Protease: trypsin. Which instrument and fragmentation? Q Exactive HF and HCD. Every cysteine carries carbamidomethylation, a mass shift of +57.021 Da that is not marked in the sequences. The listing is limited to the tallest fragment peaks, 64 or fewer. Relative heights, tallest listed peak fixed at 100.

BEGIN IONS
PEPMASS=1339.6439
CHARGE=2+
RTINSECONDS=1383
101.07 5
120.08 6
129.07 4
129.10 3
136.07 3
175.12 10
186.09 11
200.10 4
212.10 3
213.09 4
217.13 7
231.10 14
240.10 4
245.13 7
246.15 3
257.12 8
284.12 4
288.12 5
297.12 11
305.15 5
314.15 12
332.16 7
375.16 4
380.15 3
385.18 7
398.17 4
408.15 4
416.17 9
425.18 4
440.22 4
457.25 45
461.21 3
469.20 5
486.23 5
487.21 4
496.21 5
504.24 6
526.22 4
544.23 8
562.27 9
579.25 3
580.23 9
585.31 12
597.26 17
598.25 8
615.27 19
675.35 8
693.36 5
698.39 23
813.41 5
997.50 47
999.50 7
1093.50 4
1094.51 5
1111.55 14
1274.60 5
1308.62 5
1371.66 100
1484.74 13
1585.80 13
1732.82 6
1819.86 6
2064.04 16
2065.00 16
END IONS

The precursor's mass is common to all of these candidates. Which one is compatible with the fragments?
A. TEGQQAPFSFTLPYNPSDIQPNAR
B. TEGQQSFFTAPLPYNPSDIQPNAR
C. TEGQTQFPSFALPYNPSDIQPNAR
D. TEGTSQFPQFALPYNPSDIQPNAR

It is A, TEGQQAPFSFTLPYNPSDIQPNAR. In terms of matched b and y ions, the counts are 17 for A, 15 for B, 14 for C and 13 for D.

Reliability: secure
Fragment assignments:
101.07,imm(Q)
120.08,imm(F)
136.07,imm(Y)
175.12,y1
186.09,int. GQ
200.10,int. QA
212.10,int. NP
213.09,b2-H2O
217.13,int. PF-CO
231.10,b2
245.13,int. PF
246.15,y2
257.12,int. QQ
288.12,b3
314.15,int. GQQ
332.16,int. PFS
375.16,int. PYN
385.18,int. GQQA
398.17,b4-H2O
416.17,b4
440.22,y4-NH3
457.25,y4
526.22,b5-H2O
544.23,b5
585.31,y5
597.26,b6-H2O
615.27,b6
693.36,int. PFSFTL
698.39,y6
997.50,y9
1093.50,b10
1094.51,b10 isotope
1111.55,y10
1274.60,y11
1371.66,y12
1484.74,y13
1585.80,y14